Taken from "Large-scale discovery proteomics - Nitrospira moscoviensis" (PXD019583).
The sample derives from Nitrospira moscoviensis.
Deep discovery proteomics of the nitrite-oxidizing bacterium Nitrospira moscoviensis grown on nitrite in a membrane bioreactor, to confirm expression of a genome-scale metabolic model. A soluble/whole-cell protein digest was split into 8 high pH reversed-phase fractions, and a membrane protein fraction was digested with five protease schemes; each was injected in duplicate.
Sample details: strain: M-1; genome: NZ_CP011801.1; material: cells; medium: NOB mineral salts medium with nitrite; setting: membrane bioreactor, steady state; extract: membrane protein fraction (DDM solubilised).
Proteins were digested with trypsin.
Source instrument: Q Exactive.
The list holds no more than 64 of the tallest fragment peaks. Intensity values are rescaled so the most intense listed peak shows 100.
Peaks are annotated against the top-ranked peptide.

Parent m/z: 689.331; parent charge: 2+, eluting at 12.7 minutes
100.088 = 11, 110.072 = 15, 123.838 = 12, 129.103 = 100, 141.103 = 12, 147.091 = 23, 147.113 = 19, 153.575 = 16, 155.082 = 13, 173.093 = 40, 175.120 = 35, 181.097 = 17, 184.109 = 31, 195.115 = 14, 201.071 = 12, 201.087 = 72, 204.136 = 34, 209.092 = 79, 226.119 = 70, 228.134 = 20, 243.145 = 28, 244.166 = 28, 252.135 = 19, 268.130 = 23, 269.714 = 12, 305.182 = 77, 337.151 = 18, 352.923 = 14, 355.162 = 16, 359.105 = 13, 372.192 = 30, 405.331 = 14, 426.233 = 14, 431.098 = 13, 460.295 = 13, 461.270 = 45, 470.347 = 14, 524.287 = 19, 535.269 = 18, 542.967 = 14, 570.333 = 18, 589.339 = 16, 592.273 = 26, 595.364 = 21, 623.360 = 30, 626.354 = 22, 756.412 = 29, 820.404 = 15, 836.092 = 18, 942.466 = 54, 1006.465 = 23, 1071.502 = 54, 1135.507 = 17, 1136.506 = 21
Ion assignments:
mz,ion
175.120,y1 +R
535.269,y4 +VM(ox)N
820.404,y6 +WV
1006.465,y8 +GE
1135.507,y9 +E
243.145,b2 +NK
372.192,b3 +E
942.466,b8
570.333,y5-64
756.412,y6-64
226.119,b2-17
355.162,b3-17
1071.502,b9-18
1136.506,y9 isotope
Call: NKEGEWVVM(ox)NR
Match confidence: 0.90
Elemental formula: C58H92N18O19S; Intensity explained: 29%; Backbone bonds with an ion: 6 of 10; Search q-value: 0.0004; Taxon: Nitrospira moscoviensis; Precursor neutral mass: 1376.647 Da; Residues the ladder does not order: N1-K2, G4-E5, W6-V7, M9-N10